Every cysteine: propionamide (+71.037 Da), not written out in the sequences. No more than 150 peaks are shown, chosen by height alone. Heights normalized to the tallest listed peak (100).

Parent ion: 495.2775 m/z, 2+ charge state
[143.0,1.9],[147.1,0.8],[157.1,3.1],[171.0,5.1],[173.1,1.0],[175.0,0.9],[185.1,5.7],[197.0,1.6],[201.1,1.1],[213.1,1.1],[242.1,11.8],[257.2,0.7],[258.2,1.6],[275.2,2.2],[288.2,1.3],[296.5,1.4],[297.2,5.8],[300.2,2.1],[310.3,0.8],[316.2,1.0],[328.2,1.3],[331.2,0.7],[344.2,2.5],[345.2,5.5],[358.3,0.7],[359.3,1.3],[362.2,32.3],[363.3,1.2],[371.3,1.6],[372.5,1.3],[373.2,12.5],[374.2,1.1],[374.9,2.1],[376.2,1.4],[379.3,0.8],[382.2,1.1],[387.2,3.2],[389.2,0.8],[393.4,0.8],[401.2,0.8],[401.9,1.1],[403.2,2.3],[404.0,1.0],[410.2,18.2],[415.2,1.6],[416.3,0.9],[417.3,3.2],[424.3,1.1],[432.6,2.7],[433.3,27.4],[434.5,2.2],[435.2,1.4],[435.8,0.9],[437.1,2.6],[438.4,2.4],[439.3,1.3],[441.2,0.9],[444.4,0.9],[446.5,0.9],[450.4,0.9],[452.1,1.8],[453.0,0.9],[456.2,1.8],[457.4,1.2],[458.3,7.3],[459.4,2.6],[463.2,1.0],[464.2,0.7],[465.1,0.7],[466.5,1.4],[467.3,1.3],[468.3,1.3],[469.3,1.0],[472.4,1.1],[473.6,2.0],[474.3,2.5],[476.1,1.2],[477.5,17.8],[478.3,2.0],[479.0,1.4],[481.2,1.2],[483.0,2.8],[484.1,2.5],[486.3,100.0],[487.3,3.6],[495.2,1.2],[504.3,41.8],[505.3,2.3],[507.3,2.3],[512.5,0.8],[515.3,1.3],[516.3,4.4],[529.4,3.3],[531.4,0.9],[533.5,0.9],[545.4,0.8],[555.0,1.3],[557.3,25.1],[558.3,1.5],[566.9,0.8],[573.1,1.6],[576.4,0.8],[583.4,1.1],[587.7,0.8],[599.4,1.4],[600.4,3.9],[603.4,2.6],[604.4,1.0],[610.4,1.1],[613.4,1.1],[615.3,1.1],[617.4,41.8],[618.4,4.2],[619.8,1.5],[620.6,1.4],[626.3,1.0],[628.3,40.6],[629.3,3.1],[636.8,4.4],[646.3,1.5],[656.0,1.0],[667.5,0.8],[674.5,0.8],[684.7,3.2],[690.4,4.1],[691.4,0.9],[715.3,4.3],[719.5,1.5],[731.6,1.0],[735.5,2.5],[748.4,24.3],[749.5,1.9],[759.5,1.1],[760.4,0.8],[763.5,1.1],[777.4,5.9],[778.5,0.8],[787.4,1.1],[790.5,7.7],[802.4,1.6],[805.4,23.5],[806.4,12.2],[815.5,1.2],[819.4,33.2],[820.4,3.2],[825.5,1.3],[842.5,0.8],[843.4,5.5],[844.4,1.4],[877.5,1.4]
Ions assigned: y(2) at 275.2 | y(3) at 362.2 | y(4) at 433.3 | y(5) at 504.3 | y(6) at 617.4 | y(7) at 748.4 | y(8) at 819.4 | y(8)(2+) at 410.2 | b(2) at 171.0 | b(3) at 242.1 | b(4) at 373.2 | b(6) at 557.3 | b(7) at 628.3 | b(8) at 715.3 | b(9) at 843.4 | y(3)-H2O at 344.2 | y(3) M+1 at 363.3 | b(4) M+1 at 374.2 | y(4) M+1 at 434.5 | y(5) M+1 at 505.3 | b(6) M+1 at 558.3 | y(6) M+1 at 618.4 | b(7) M+1 at 629.3 | y(7) M+1 at 749.5 | y(8) M+1 at 820.4 | b(9) M+1 at 844.4
Call: GLAMIAASQK
ID confidence: high, 99%
PTMs: none; Formula: C42H76N12O13S; Calculated mass: 988.5376 Da; Precursor mass error: +2.9 ppm; Intensity explained: 49%; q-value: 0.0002; Observed mass: 988.540 Da

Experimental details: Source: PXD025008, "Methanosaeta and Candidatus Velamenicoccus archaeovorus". Experimental condition: run type: fraction series; organism: Methanosaeta and Candidatus Velamenicoccus archaeovorus (enrichment culture); material: cells; medium: methanogenic medium with limonene as carbon source; extract: 10 000 S pellet (10kS cells); fraction: gel slice 02. Proteolysis: trypsin. Tandem mass spectra were obtained on LTQ Orbitrap Velos by means of CID fragmentation. Fragment m/z values are accurate only to about 0.5.